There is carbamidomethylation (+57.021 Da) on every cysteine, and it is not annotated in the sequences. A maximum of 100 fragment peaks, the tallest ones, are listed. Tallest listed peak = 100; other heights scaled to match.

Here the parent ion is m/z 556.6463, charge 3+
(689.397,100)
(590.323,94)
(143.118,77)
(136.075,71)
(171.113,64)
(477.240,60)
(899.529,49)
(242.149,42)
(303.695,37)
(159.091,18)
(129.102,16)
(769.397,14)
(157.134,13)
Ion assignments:
477.240 y4
590.323 y5 +I
689.397 y6 +V
899.529 y8 +PL
171.113 b2 +AV
242.149 b3 +A
769.397 b8
143.118 a2
159.091 immonium W
First choice: AVAIGGWNPLVISSQR, fairly confident, 90%
Elemental formula: C75H122N22O21 | Calculated monoisotopic mass: 1666.9155 Da | Share of listed intensity explained: 79% | Bonds covered: 6 of 15 | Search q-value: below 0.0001 | Species: Streptococcus mutans | Observed mass: 1666.917 Da | Stretches of unproven order: A1-V2, I4-N8, P9-L10, S13-R16

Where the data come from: The analysed material came from Streptococcus mutans serotype C. Sample conditions: material: cytoplasmic membrane; medium: Terleckyj defined medium; genotype: sfp deletion. Proteolysis: trypsin. Instrument | Q Exactive HF.